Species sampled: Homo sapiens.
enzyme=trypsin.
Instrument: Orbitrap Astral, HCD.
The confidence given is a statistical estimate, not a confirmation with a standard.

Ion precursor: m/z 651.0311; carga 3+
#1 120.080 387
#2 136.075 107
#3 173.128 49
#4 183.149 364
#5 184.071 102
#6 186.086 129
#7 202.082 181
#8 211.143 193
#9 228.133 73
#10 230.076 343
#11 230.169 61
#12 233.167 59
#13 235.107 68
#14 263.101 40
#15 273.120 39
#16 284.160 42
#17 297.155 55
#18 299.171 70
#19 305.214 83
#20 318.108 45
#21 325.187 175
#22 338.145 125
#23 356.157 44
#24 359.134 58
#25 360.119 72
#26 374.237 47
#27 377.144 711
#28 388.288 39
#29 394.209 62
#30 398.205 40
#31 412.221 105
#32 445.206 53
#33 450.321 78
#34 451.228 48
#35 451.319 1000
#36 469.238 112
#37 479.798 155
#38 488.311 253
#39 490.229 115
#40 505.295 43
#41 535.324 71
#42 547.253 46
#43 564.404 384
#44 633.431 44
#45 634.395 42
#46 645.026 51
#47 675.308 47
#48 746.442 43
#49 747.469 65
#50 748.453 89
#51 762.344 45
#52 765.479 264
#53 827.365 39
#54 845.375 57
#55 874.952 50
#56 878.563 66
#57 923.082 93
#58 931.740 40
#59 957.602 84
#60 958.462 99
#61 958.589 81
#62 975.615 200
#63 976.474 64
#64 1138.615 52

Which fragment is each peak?
y1 451.32, b3 377.14, imm(F) 120.08, y2 564.40, IP-28 internal 183.15, b2 230.08, y4 765.48, y6^2+ 488.31, y6 975.62, IP internal 211.14, a2 202.08, PLN internal 325.19, y6-17^2+ 479.80, GQ internal 186.09, b4 490.23, PLNS internal 412.22, b9-18 958.46, y4-17 748.45, y6-18 957.60, tag ion 305.21, y6-17 958.59, LN internal 228.13, b3-17 360.12, IGQ internal 299.17, DF-28 internal 235.11, y5 878.56, y4-18 747.47, b9 976.47, b3-18 359.13, b8-18 845.38, parent-18^3+ 645.03, b6 675.31, y4-18^2+ 374.24, b5 547.25, b7 762.34, y3-18 633.43, DF internal 263.10, GQS internal 273.12

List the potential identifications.
* NDFIGQSTIPLNSLK(+304.21) (confidence 0.99)